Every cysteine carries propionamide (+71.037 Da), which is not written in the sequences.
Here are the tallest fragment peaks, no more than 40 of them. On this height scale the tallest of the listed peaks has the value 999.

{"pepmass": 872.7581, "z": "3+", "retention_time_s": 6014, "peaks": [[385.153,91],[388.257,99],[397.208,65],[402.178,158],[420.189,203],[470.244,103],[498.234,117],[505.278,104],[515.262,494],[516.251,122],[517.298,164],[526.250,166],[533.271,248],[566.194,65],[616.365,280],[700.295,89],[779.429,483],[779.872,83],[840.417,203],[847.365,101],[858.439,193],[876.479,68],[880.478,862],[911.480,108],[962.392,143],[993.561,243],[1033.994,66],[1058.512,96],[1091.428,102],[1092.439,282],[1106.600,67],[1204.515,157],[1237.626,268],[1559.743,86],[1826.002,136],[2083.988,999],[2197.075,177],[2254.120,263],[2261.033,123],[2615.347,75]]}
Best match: GNFTLPEVAECFDEITYVELQK [firm]
PTMs: only the fixed ones
Formula: C118H178N26O39S
Calculated mass: 2615.2465 Da
Precursor error: +2.3 ppm
Bonds covered: 11 of 21
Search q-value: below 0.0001
Source protein: Heterogeneous nuclear ribonucleoprotein U (HNRNPU, Q00839)
Organism: Homo sapiens
Neutral mass: 2615.252 Da
Peak labels: y(3) 388.257, int PEVA 397.208, b(4)-H2O 402.178, b(4) 420.189, a(5) 505.278, b(5)-H2O 515.262, b(5)-NH3 516.251, y(4) 517.298, int PEVAE 526.250, b(5) 533.271, int ECFD 566.194, y(5) 616.365, int PEVAEC 700.295, y(6) 779.429, y(12) 2+ 779.872, b(8)-H2O 840.417, b(8) 858.439, y(7) 880.478, y(8) 993.561, y(17)-NH3 2+ 1033.994, b(10) 1058.512, y(10) 1237.626, y(17) 2083.988, y(18) 2197.075

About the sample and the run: Sampled organism(s): Homo sapiens. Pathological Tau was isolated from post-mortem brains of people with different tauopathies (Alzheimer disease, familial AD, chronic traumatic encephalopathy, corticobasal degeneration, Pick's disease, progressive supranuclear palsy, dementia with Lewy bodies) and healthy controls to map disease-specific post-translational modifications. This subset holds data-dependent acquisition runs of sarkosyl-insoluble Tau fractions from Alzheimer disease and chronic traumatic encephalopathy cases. The digesting enzyme was trypsin. The peptides were measured on timsTOF Pro.